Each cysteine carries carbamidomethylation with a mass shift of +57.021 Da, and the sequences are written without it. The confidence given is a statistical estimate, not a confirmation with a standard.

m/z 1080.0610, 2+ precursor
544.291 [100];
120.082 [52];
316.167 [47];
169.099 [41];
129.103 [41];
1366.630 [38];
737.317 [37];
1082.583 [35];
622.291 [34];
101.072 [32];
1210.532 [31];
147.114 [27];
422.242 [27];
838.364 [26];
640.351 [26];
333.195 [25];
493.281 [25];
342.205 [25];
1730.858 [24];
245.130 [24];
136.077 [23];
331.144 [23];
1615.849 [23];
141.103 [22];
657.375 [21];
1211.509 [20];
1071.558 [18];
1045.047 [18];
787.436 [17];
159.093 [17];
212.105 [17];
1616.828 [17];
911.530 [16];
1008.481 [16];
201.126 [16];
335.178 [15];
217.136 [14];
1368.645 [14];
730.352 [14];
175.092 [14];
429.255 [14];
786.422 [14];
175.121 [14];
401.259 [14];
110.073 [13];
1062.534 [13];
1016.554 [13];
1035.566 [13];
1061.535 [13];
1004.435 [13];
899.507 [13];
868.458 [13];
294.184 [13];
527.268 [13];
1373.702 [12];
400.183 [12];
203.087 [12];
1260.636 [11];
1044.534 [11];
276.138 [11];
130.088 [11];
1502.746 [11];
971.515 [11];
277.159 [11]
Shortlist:
- APFLSEDEDKKIELPNWK (99%)
Mods: none
Elemental formula: C99H151N23O31
Precursor mass error: +5.9 ppm
Intensity explained: 53%
Source protein: Ubiquinol-cytochrome c chaperone domain-containing protein (CAALFM_C602460CA, Q5AC35)
Position in protein: 71-88
Taxon: Candida albicans
Peak labels: 120.082: immonium F, 129.103: y1-H2O, 130.088: y1-NH3, 141.103: a2, 147.114: y1, 159.093: immonium W, 169.099: b2, 201.126: int. LS, 212.105: int. PN, 217.136: int. PF-CO, 245.130: int. PF, 316.167: b3, 333.195: y2, 401.259: a4, 429.255: b4, 527.268: y4-NH3, 544.291: y4, 622.291: b11-NH3++, 640.351: y5-NH3, 657.375: y5, 786.422: y6, 899.507: y7, 1004.435: b9, 1044.534: y17++, 1071.558: precursor-NH3++, 1260.636: b11, 1373.702: b12, 1502.746: b13, 1615.849: b14, 1730.858: y14

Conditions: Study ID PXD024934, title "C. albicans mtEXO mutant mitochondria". The sample analysed here came from Candida albicans. The sample: material: isolated mitochondria; extract: FASP trypsin digest. Proteins were proteolysed with trypsin. Spectra were recorded on LTQ Orbitrap Elite using HCD fragmentation.